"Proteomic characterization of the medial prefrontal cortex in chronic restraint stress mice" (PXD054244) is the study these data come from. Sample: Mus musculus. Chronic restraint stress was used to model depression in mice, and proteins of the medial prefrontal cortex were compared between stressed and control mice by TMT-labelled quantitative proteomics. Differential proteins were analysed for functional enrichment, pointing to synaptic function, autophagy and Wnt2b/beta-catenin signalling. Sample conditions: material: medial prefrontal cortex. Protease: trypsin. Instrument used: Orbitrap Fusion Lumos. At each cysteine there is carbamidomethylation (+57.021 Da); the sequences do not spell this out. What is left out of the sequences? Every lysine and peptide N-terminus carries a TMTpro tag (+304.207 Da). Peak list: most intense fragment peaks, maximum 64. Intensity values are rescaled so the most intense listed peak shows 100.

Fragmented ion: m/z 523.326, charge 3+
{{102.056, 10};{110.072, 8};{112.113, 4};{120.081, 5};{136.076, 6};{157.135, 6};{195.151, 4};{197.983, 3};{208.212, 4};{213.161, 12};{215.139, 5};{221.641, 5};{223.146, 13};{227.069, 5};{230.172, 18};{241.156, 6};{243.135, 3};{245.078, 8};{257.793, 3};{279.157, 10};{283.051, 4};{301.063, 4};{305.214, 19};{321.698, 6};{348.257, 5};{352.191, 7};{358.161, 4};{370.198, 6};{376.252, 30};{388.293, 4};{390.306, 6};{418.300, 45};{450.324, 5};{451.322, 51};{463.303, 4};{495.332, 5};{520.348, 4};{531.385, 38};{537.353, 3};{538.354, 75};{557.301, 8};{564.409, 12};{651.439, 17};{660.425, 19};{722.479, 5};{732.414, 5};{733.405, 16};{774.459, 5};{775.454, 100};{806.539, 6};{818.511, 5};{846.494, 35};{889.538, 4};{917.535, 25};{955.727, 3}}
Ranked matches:
1. LLEDAALSK [99%]
Modifications: only the fixed ones; Calculated monoisotopic mass: 1566.9478 Da; Explained intensity: 66%; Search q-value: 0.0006; From protein: SWI/SNF-related matrix-associated actin-dependent regulator of chromatin subfamily D member 1 (Smarcd1, Q61466); Location: 215-223; Observed mass: 1566.956 Da
Labelled peaks: 102.06: immonium E | 215.14: internal LE-CO | 227.07: internal ED-H2O | 243.14: internal LE | 245.08: internal ED | 305.21: intact tag | 358.16: internal LED | 390.31: a1 | 418.30: b1 | 451.32: y1 | 520.35: y2-H2O | 531.39: b2 | 538.35: y2 | 651.44: y3 | 660.43: b3 | 722.48: y4 | 775.45: b4 | 846.49: b5 | 889.54: a6 | 917.54: b6